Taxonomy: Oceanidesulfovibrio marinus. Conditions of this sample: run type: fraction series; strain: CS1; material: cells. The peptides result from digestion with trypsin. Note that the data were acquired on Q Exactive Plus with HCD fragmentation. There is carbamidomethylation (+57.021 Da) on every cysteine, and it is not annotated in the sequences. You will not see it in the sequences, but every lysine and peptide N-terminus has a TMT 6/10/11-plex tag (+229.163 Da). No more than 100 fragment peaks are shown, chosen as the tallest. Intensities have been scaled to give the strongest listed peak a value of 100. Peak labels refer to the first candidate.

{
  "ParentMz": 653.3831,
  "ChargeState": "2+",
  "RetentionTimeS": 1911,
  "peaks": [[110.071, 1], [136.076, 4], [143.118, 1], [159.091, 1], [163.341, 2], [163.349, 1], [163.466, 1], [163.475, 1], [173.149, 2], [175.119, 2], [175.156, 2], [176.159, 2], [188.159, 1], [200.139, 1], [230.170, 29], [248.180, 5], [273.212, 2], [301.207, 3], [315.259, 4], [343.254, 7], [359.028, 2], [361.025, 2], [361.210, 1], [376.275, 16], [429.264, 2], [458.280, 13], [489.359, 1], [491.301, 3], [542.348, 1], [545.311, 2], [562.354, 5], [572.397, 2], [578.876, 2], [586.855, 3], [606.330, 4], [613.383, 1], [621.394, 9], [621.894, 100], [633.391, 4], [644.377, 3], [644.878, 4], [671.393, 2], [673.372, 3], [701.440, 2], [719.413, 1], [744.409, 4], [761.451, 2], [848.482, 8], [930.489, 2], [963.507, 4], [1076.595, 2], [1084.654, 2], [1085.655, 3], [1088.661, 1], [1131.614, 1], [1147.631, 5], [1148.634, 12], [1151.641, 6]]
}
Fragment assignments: 376.28 is y1, 562.35 is y2, 633.39 is y3, 761.45 is y4, 848.48 is y5, 963.51 is y6, 343.25 is b1, 458.28 is b2, 545.31 is b3, 673.37 is b4, 744.41 is b5, 930.49 is b6, 315.26 is a1, 644.38 is parent-H2O++, 159.09 is Imm-W, 230.17 is intact tag, 644.88 is parent-H2O++ M+1
First choice: LDSQAWK
Reliability: 0.99
Calculated mass: 1304.7494 Da | Precursor error: +1.7 ppm | Backbone bonds with an ion: 6 of 6 | Specificity: one end was not made by the enzyme